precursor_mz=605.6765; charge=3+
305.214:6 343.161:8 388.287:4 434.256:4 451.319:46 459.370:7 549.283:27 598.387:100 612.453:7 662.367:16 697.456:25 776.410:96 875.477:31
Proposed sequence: (tmtpro)-EDLNVNEVFK(tmtpro)
P(correct): 0.99
PTMs: a TMTpro tag on the N-terminus and a TMTpro tag on K10 | Precursor mass error: +0.3 ppm | Bonds covered: 8 of 9 | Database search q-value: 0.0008 | Taxon: Homo sapiens
Marked peaks: y1 (451.32); y2 (598.39); y3 (697.46); b1 (434.26); b2 (549.28); b3 (662.37); b4 (776.41); b5 (875.48); int DLN (343.16); cleaved tag (305.21)

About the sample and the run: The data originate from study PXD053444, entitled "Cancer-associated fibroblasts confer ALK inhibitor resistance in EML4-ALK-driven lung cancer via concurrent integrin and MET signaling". The biological material was derived from Homo sapiens. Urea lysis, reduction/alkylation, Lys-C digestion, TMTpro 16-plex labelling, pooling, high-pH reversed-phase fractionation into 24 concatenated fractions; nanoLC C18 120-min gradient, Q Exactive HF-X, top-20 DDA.